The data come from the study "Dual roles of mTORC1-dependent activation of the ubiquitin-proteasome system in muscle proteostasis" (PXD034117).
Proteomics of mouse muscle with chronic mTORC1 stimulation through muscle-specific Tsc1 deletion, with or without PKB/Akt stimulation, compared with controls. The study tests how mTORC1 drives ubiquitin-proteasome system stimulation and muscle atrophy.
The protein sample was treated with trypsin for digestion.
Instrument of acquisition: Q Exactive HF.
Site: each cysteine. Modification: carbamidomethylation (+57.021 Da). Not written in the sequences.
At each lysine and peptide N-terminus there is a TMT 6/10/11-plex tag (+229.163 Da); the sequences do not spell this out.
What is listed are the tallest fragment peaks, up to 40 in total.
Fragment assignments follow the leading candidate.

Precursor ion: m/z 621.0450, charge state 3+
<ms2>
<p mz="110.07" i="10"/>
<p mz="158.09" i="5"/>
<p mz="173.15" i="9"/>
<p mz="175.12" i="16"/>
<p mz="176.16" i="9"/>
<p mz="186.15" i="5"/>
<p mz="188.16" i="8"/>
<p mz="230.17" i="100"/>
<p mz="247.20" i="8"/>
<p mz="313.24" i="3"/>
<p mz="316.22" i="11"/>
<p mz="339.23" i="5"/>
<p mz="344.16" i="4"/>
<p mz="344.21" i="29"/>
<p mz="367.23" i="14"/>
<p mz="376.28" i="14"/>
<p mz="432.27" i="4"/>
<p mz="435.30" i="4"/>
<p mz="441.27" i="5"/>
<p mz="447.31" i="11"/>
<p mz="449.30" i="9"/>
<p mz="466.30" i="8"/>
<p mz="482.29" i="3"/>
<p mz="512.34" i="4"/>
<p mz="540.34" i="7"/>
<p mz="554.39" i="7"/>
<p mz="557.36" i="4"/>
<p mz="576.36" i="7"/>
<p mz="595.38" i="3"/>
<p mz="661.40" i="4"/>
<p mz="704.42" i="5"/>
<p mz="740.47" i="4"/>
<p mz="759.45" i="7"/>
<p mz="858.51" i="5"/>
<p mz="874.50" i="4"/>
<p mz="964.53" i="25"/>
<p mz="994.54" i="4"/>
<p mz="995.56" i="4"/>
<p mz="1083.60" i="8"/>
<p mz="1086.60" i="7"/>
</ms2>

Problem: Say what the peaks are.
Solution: 230.17 -> tag ion | 316.22 -> a1 | 344.21 -> b1 | 376.28 -> y1 | 441.27 -> b2 | 447.31 -> y2 | 449.30 -> b4(2+) | 512.34 -> a3 | 540.34 -> b3 | 554.39 -> int. PVK | 576.36 -> y3 | 661.40 -> y7(2+) | 704.42 -> y4 | 759.45 -> y9(2+) | 964.53 -> y6

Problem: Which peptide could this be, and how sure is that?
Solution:
  NPVKPYQEAK (secure, 99%)

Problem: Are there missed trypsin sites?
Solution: There are none.